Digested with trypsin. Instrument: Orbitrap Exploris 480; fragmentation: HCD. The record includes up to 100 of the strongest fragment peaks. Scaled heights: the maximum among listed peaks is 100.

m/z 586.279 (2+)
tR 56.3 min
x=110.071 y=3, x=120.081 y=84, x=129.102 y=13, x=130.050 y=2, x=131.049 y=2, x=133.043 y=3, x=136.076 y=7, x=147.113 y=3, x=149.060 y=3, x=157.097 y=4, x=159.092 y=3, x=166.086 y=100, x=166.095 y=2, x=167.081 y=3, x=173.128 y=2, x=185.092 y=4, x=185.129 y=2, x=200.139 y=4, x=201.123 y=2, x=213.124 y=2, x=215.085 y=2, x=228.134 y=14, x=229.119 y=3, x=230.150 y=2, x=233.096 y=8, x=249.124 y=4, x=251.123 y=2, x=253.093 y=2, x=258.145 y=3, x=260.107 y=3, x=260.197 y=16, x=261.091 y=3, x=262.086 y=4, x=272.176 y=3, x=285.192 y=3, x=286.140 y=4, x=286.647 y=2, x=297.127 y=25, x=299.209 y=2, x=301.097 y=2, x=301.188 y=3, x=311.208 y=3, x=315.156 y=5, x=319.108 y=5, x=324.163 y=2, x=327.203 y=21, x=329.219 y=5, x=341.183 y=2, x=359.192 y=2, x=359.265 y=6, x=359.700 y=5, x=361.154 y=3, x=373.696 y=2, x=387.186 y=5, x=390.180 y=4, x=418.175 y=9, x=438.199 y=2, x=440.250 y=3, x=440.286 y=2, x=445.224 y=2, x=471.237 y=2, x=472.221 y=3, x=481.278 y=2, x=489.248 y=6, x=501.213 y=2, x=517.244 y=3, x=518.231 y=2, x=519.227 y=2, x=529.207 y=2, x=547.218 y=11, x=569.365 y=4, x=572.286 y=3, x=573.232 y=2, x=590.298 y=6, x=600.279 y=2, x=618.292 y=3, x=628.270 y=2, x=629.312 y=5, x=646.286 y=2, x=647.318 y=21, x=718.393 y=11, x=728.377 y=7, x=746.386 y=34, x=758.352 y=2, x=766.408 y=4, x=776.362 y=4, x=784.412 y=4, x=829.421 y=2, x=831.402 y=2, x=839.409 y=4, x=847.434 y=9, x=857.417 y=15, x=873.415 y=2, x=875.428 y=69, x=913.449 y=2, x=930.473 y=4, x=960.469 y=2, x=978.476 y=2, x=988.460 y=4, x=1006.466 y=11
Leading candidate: KTVC(+57.02)TGVEMF - near certain, 99%
Matched intensity: 72%
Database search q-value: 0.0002
Termini: one end was not made by the enzyme
Residues the ladder does not order: K1-T2
Peak annotations: 166.086: y1, 297.127: y2, 230.150: b2, 329.219: b3, 489.248: b4, 590.298: b5, 647.318: b6, 324.163: b6++, 746.386: b7, 373.696: b7++, 875.428: b8, 1006.466: b9, 213.124: b2-NH3, 311.208: b3-H2O, 471.237: b4-H2O, 472.221: b4-NH3, 572.286: b5-H2O, 286.647: b5-H2O++, 629.312: b6-H2O, 315.156: b6-H2O++, 728.377: b7-H2O, 857.417: b8-H2O, 988.460: b9-H2O, 718.393: a7, 847.434: a8, 978.476: a9, 129.102: int(GV-CO), 157.097: int(GV), 173.128: int(TV-CO), 201.123: int(TV), 229.119: int(VE), 233.096: int(EM-CO), 258.145: int(TGV), 260.107: int(VC(+57.02)), 261.091: int(EM), 262.086: int(C(+57.02)T), 286.140: int(GVE), 301.097: int(C(+57.02)TG-H2O), 319.108: int(C(+57.02)TG), 361.154: int(TVC(+57.02)), 387.186: int(TGVE), 418.175: int(VC(+57.02)TG), 120.081: Imm-F, 133.043: Imm-C(cam)